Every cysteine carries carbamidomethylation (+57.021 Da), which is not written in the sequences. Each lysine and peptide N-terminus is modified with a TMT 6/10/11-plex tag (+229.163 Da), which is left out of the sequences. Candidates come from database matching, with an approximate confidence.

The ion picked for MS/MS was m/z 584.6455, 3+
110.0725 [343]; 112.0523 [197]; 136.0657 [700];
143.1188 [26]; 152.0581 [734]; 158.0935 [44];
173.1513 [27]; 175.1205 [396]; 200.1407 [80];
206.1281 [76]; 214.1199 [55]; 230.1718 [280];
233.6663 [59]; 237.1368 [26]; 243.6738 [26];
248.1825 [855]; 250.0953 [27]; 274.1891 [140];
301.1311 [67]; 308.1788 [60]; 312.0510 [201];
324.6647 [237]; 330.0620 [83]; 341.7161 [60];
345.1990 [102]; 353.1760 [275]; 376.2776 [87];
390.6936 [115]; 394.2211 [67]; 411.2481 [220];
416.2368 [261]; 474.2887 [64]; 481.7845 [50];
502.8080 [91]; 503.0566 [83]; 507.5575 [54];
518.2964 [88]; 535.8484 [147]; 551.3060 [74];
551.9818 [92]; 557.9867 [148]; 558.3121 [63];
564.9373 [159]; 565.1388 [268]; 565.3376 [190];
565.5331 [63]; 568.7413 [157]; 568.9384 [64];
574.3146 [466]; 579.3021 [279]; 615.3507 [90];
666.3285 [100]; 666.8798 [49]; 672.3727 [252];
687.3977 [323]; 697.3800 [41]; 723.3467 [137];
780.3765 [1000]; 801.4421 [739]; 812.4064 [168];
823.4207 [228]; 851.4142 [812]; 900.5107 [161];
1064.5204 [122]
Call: DAYSGGAVNLYHVR selected as M+1
Certainty: fairly confident
Other possibilities: none in contention
Molecular formula: C75[13C]4H120N21[15N]O23; Explained intensity: 50%; Bond coverage: 12 of 13; Observed mass: 1750.915 Da (M+1 peak); Order not fixed by the main ion series: none
Peaks accounted for: b6 = 780.3765, b7 = 851.4142, y6 = 801.4421, y4 = 574.3146, y1 = 175.1205, immonium H = 110.0725, y5 = 687.3977, cleaved tag = 230.1718, b3 = 579.3021, b2 = 416.2368, a7 = 823.4207, y3 = 411.2481, y7 = 900.5107, y2 = 274.1891, b9 = 1064.5204, b1 = 345.1990, b4 = 666.3285, y3^2 = 206.1281, a3 = 551.3060, internal-YH = 301.1311, y3-NH3 = 394.2211, internal-VN = 214.1199, y1-NH3 = 158.0935, internal-HV = 237.1368

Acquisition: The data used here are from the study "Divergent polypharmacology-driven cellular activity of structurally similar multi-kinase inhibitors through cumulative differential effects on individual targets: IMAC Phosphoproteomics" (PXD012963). Sample: Homo sapiens. Experimental condition: strain: NCI-H1155; material: cells; health: lung cancer cell line; dose: 1 µM; time: 3 h; extract: IMAC phosphopeptide enrichment; tmt channels: DMSO vehicle, foretinib, cabozantinib (duplicates each). Digest: trypsin. The mass spectrometer used for acquisition was Q Exactive.